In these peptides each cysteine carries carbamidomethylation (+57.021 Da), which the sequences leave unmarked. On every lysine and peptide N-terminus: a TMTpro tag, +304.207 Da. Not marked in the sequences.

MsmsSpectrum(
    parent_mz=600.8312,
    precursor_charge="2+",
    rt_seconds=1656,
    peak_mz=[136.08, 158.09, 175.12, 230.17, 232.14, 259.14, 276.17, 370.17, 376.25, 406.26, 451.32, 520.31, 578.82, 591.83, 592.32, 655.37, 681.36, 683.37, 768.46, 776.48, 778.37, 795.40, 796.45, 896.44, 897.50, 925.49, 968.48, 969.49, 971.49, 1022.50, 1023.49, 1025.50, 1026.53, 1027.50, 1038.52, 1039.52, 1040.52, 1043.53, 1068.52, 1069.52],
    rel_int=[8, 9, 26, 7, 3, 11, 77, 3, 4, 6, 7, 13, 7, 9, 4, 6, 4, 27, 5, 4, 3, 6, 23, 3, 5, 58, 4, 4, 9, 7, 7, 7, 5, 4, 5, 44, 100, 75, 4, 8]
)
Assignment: TNYLETR
Confidence: 99%
Could also be: none
Mods: only the fixed ones | Formula: C46[13C]7H86N12[15N]2O17 | Monoisotopic mass: 1199.6471 Da | From protein: LETM1 domain-containing protein 1 (Letmd1, Q924L1) | Location: 353-359 | Taxon: Mus musculus | Residues the ladder does not order: none
Peaks accounted for:
175.12  y1 +R
276.17  y2 +T
681.36  y5 +YLE
795.40  y6 +N
406.26  b1 +T
520.31  b2 +N
683.37  b3 +Y
796.45  b4 +L
925.49  b5 +E
158.09  y1-NH3
259.14  y2-NH3
778.37  y6-NH3
655.37  a3
768.46  a4
897.50  a5
591.83  p-H2O^2
592.32  p-NH3^2
136.08  immonium Y

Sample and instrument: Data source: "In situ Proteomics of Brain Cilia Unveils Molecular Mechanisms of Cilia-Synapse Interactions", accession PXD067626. The sample was obtained from Mus musculus. Sample details: extract: streptavidin-enriched biotinylated proteins; fraction: fraction 3. Proteolytic enzyme: trypsin. Note that fragmentation was by HCD.